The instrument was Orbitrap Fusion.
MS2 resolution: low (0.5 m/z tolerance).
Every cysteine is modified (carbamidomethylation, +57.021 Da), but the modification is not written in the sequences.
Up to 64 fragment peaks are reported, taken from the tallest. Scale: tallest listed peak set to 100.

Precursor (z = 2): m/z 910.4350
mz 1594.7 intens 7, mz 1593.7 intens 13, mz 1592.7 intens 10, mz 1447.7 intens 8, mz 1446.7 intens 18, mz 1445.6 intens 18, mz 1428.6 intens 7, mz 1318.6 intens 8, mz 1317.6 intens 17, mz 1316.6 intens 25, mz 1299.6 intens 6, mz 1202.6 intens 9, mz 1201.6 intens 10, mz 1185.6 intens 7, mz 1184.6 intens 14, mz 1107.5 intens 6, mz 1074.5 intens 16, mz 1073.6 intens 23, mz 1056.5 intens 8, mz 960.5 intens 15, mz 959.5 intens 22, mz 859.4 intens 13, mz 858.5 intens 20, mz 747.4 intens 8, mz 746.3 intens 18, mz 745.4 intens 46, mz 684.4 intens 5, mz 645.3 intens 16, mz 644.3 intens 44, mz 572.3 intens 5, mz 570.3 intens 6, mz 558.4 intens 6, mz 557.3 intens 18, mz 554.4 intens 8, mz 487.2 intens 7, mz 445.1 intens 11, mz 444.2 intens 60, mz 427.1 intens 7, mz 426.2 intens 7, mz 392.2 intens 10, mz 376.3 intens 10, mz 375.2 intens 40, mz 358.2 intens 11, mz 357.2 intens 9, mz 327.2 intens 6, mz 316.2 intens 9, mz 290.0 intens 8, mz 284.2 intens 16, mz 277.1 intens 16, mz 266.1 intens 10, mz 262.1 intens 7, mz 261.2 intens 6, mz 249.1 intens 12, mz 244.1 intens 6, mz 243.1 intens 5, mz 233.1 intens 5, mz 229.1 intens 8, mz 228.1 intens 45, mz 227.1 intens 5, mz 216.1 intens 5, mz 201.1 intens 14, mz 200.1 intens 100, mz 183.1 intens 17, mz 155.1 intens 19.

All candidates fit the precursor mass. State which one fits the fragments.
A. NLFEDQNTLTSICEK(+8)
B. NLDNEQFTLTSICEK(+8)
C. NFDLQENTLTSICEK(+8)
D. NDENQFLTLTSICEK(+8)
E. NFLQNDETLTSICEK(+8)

Choice A, NLFEDQNTLTSICEK(+8).

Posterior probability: 99%
Peaks accounted for:
mz,ion
155.1,y1
200.1,a2
228.1,b2
284.2,y2
357.2,b3-H2O
358.2,b3-NH3
375.2,b3
376.3,b3 isotope
426.2,y3-H2O
427.1,y3-NH3
444.2,y3
445.1,y3 isotope
487.2,b4-NH3
557.3,y4
558.4,y4 isotope
644.3,y5
645.3,y5 isotope
745.4,y6
746.3,y6 isotope
747.4,b6
858.5,y7
859.4,y7 isotope
959.5,y8
960.5,y8 isotope
1056.5,y9-NH3
1073.6,y9
1074.5,y9 isotope
1184.6,y10-NH3
1185.6,y10-NH3 isotope
1201.6,y10
1202.6,y10 isotope
1299.6,y11-NH3
1316.6,y11
1317.6,y11 isotope
1428.6,y12-NH3
1445.6,y12
1446.7,y12 isotope
1592.7,y13